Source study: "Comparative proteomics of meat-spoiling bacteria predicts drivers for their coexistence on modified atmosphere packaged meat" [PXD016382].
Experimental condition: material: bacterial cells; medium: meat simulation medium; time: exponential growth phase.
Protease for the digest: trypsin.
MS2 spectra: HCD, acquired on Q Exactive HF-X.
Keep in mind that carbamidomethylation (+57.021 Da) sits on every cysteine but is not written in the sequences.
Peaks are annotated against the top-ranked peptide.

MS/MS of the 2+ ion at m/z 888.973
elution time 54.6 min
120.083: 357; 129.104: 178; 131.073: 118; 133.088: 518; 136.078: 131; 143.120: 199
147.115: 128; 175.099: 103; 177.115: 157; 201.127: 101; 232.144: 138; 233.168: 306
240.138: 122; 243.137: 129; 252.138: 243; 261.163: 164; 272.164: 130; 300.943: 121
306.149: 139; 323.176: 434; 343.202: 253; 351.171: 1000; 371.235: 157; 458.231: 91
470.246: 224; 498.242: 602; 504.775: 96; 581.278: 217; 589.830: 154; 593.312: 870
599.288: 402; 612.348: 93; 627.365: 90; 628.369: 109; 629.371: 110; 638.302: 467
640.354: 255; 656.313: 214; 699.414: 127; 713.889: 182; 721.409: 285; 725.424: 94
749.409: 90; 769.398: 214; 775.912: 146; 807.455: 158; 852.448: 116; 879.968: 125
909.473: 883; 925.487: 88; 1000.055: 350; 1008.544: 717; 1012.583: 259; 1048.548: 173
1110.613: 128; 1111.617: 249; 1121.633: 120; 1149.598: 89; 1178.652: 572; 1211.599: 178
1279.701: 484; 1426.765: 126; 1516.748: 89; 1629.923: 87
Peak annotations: 232.14 [y2 +GR]; 593.31 [y5 +PTY]; 721.41 [y6 +K]; 852.45 [y7 +M]; 909.47 [y8 +G]; 1008.54 [y9 +V]; 504.78 [y9^2+]; 1121.63 [y10 +I]; 1178.65 [y11 +G]; 589.83 [y11^2+]; 1279.70 [y12 +T]; 640.35 [y12^2+]; 1426.77 [y13 +F]; 713.89 [y13^2+]; 749.41 [y14^2+ +A]; 351.17 [b4]; 498.24 [b5 +F]; 599.29 [b6 +T]; 656.31 [b7 +G]; 769.40 [b8 +I]; 925.49 [b10 +VG]; 581.28 [b6-H2O]; 638.30 [b7-H2O]; 252.14 [a3]; 323.18 [a4]; 470.25 [a5]; 879.97 [parent-H2O^2+]; 240.14 [int PAA]; 272.16 [int TGI]; 306.15 [int FTG]; 371.24 [int TGIV]; 120.08 [imm(F)]; 136.08 [imm(Y)]
Putative IDs:
  [Gln->pyro-Glu]-QPAAFTGIVGMKPTYGR 0.99
Modifications: cyclisation to pyroglutamate on the N-terminus; Elemental formula: C81H125N21O22S; Monoisotopic mass: 1775.9029 Da; Intensity explained: 67%; Bond coverage: 11 of 16; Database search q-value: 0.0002